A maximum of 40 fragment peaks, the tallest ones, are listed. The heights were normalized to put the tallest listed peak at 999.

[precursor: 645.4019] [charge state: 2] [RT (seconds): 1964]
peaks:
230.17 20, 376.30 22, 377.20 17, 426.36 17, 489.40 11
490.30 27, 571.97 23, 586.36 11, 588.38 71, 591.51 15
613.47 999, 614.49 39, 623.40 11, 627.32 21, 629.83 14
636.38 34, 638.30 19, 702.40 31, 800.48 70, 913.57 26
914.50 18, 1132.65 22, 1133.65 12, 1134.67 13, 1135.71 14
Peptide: [TMT6plex]-M[Oxidation]LPDVLK[TMT6plex]
Probability: 99%
Mods: a TMT 6/10/11-plex tag on the N-terminus, oxidation on M1 and a TMT 6/10/11-plex tag on K7
Calculated monoisotopic mass: 1288.7830 Da
Error: +4.8 ppm
Bond coverage: 5 of 6
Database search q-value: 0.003
Taxon: Homo sapiens
Observed mass: 1288.789 Da
Matched peaks: y1+ = 376.30, y2+ = 489.40, y3+ = 588.38, y5+ = 800.48, y6+ = 913.57, b2+ = 490.30, b4+ = 702.40, prec-H2O++ = 636.38

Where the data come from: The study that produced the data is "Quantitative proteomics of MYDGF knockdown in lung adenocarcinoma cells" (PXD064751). The specimen is from Homo sapiens. Protein digestion was performed with trypsin. Measured on Orbitrap Fusion Lumos (CID). The fragment scans are low resolution (about ±0.5 m/z).